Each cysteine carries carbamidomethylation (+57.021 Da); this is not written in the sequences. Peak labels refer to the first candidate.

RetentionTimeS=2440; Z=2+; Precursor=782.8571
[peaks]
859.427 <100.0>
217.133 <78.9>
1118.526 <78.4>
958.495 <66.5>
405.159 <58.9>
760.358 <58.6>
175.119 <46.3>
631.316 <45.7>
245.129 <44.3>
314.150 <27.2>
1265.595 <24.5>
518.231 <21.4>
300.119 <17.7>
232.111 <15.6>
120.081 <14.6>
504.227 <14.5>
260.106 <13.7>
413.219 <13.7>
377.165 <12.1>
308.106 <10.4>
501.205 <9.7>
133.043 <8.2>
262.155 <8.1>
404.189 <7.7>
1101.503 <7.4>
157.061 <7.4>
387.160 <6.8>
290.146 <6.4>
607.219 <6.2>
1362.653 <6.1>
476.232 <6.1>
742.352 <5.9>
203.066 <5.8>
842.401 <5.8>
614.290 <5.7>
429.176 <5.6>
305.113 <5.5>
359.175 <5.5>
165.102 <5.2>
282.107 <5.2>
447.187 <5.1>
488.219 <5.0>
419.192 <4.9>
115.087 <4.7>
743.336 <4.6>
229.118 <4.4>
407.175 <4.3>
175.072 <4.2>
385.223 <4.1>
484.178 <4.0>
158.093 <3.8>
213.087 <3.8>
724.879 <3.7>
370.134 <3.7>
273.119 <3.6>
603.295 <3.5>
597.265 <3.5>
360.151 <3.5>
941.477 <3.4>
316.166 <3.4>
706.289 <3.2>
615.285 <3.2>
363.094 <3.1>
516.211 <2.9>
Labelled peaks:
175.119 y1 +R
290.146 y2 +D
404.189 y3 +N
518.231 y4 +N
631.316 y5 +L
760.358 y6 +E
859.427 y7 +V
958.495 y8 +V
1118.526 y9 +C
1265.595 y10 +F
1362.653 y11 +P
203.066 b2 +SD
300.119 b3 +P
447.187 b4 +F
607.219 b5 +C
706.289 b6 +V
158.093 y1-NH3
273.119 y2-NH3
387.160 y3-NH3
501.205 y4-NH3
614.290 y5-NH3
742.352 y6-H2O
743.336 y6-NH3
842.401 y7-NH3
941.477 y8-NH3
1101.503 y9-NH3
282.107 b3-H2O
429.176 b4-H2O
175.072 a2
419.192 a4
213.087 DP internal
217.133 PF-CO internal
229.118 VE internal
232.111 CV-CO internal
245.129 PF internal
260.106 CV internal
308.106 FC internal
359.175 CVV internal
405.159 PFC internal
407.175 FCV internal
488.219 CVVE internal
504.227 PFCV internal
603.295 PFCVV internal
120.081 F immonium
133.043 C(cam) immonium
First choice: SDPFCVVELNNDR
Probability correct: 99%
Alternatives: none close
Modifications: only the fixed ones
Theoretical neutral mass: 1563.6988 Da
Precursor mass error: +0.6 ppm
Backbone bonds with an ion: 11 of 12
Order not fixed by the main ion series: S1-D2

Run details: Sample conditions: run type: standard. Fragment ions were generated by HCD. The sample consists of synthetic peptides.